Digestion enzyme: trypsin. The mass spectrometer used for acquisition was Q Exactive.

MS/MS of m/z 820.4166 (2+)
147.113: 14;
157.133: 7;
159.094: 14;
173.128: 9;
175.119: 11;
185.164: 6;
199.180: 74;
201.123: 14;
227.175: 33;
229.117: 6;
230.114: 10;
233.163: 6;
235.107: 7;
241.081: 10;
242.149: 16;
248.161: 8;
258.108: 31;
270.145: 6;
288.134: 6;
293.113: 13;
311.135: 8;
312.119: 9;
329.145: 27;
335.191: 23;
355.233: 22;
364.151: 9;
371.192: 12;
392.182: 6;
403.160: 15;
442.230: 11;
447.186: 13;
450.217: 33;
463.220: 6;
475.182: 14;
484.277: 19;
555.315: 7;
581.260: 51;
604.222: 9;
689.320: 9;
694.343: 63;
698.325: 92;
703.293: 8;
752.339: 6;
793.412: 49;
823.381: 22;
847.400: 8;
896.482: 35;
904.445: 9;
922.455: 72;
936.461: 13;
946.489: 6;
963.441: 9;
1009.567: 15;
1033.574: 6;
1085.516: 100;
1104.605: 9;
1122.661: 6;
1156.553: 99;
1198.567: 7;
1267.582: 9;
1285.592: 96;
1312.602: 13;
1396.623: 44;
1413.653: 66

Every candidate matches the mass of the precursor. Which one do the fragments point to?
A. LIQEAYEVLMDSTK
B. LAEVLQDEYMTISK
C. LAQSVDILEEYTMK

A

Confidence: confident, 99%
Fragment matches:
- y9, 1085.52
- y10, 1156.55
- y11, 1285.59
- y12-H2O++, 698.33
- a2, 199.18
- y8, 922.46
- y12, 1413.65
- y6, 694.34
- y5, 581.26
- y7, 793.41
- y12-NH3, 1396.62
- b2, 227.18
- y4, 450.22
- QE internal, 258.11
- QEA internal, 329.15
- y3, 335.19
- b3, 355.23
- b4, 484.28
- IQ internal, 242.15
- EV-CO internal, 201.12
- y1, 147.11
- YE internal, 293.11
- IQE internal, 371.19
- IQEA internal, 442.23
- QE-CO internal, 230.11
- y8-H2O, 904.45
- y11-H2O, 1267.58
- EAY internal, 364.15
- y2, 248.16
- QEA-H2O internal, 311.14
- b5, 555.32
- AY internal, 235.11
- AYEV internal, 463.22
- EV internal, 229.12
- b8, 946.49
- YEV internal, 392.18